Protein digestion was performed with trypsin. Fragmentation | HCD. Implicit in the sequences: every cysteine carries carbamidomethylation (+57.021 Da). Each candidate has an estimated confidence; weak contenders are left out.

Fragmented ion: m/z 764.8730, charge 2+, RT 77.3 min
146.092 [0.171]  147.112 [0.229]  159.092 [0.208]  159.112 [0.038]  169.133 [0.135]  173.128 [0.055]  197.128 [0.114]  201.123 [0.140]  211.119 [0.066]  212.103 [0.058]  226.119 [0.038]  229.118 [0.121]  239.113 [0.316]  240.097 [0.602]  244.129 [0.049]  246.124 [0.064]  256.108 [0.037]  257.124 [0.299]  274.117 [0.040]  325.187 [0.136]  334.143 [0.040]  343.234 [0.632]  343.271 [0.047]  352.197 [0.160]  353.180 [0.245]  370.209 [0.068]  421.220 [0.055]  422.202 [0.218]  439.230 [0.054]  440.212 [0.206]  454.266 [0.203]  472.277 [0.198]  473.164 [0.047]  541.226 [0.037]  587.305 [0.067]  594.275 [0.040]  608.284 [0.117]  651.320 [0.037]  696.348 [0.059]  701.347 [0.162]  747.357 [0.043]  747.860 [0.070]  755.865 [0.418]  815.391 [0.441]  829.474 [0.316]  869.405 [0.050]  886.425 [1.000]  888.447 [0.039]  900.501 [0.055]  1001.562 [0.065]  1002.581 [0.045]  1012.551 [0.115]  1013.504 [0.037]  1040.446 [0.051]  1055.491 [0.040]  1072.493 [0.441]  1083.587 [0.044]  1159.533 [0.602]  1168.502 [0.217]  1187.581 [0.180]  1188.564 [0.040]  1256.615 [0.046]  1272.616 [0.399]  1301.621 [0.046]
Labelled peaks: 147.112: y1 | 159.092: imm. W | 169.133: internal PV-CO | 173.128: internal LS-CO | 197.128: internal PV | 201.123: internal LS | 239.113: b2-H2O | 240.097: b2-NH3 | 246.124: internal SW-CO | 256.108: internal SW-H2O | 257.124: b2 | 274.117: internal SW | 343.234: y3 | 352.197: b3-H2O | 353.180: b3-NH3 | 370.209: b3 | 439.230: b4-H2O | 440.212: b4-NH3 | 454.266: y4-H2O | 472.277: y4 | 473.164: internal NNDE | 587.305: y5 | 696.348: b6-H2O | 701.347: y6 | 755.865: precursor-H2O++ | 815.391: y7 | 869.405: y8-NH3 | 886.425: y8 | 1040.446: b9-NH3 | 1055.491: y9-NH3 | 1072.493: y9 | 1159.533: y10 | 1168.502: b10-H2O | 1272.616: y11
Leading candidate: QQLSWANNDEPVK - 99%
Elemental formula: C66H101N19O23
Calculated monoisotopic mass: 1527.7318 Da
Precursor error: -0.2 ppm
Precursor neutral mass: 1527.731 Da